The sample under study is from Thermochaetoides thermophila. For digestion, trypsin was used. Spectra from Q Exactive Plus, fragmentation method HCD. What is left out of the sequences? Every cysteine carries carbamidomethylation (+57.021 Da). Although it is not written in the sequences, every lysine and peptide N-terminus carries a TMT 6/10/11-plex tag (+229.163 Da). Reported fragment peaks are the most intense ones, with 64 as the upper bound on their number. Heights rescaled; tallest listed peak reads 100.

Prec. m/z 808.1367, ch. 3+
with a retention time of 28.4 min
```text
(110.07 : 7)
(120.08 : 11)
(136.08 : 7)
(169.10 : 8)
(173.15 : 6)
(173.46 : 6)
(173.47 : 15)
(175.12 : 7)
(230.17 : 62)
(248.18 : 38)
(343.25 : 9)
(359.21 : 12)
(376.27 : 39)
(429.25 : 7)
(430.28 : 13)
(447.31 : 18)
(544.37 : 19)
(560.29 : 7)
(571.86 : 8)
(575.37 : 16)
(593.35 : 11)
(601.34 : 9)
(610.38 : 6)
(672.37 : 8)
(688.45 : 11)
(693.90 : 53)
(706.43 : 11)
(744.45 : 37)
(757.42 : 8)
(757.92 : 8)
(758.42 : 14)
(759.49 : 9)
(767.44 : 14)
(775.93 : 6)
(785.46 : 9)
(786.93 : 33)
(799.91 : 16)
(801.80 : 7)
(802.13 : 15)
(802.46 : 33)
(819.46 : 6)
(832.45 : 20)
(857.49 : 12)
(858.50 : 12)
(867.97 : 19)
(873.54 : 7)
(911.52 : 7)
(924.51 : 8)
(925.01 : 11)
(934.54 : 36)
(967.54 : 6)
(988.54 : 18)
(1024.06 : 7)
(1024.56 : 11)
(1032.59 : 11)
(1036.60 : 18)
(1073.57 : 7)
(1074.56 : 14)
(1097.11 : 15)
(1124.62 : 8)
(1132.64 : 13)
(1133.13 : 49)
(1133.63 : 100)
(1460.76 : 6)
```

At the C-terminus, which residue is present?
Lysine (K).

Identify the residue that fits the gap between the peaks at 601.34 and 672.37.
Difference 71.03, in line with alanine (A) (residue mass 71.04).

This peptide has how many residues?
The peptide has 15 residues.

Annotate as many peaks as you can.
136.08 is immonium Y, 230.17 is intact tag, 359.21 is b1, 376.27 is y1, 430.28 is y2-NH3, 447.31 is y2, 571.86 is b6^2, 575.37 is y3, 601.34 is b3, 672.37 is b4, 688.45 is y4, 693.90 is b8^2, 759.49 is y5, 785.46 is b5, 802.13 is p-H2O^3, 802.46 is p-NH3^3, 819.46 is y10^2, 832.45 is b10^2, 867.97 is b11^2, 911.52 is y12^2, 924.51 is b12^2, 925.01 is b12^2 M+1, 988.54 is b13^2, 1024.06 is b14^2, 1024.56 is b14^2 M+1, 1032.59 is y14^2, 1036.60 is y7

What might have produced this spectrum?
ELEAIKEDYNALQAK [fairly high, 90%]